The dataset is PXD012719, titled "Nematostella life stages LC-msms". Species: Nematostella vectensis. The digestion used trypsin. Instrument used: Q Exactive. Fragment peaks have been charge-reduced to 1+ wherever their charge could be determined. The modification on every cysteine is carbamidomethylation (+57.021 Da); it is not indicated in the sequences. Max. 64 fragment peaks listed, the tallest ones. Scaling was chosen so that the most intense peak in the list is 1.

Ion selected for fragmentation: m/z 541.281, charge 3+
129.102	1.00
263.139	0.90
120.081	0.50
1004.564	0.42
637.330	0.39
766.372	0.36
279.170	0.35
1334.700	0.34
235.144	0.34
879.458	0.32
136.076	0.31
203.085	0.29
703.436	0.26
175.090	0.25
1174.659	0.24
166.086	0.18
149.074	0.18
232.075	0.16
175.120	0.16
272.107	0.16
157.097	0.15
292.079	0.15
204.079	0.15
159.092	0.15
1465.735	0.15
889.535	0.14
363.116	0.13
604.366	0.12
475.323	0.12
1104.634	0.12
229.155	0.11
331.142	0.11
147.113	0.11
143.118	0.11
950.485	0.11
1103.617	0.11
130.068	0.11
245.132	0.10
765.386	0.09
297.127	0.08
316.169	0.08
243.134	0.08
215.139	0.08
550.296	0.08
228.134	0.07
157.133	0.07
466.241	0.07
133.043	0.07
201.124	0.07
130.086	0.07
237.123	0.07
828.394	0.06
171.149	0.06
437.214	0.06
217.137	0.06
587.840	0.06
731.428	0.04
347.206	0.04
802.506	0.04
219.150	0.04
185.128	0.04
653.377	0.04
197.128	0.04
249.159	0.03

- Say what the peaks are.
  129.10 [a2], 1004.56 [y9], 1334.70 [y12], 703.44 [y6], 1174.66 [y11], 157.10 [b2], 1465.74 [y13], 889.54 [y8], 363.12 [int. MCA], 604.37 [y5], 475.32 [y4], 331.14 [int. CAV], 147.11 [y1], 1103.62 [y10], 133.04 [imm C(cam)], 130.09 [y1-NH3], 587.84 [y11++], 802.51 [y7]

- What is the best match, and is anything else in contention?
  GVMCAVDSVVESLKK
Assignment confidence: firm, 99%

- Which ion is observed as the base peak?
  m/z 129.102 is labelled a2, which refers to the first 2 residues (GV), charge 1+, minus CO.

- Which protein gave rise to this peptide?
  Heat shock protein 60 (NEMVEDRAFT_v1g178049, A7RHS7), residues 153 to 167.

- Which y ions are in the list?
  y1, y4, y5, y6, y7, y8, y9, y10, y11, y12 and y13.

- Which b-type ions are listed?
  b2.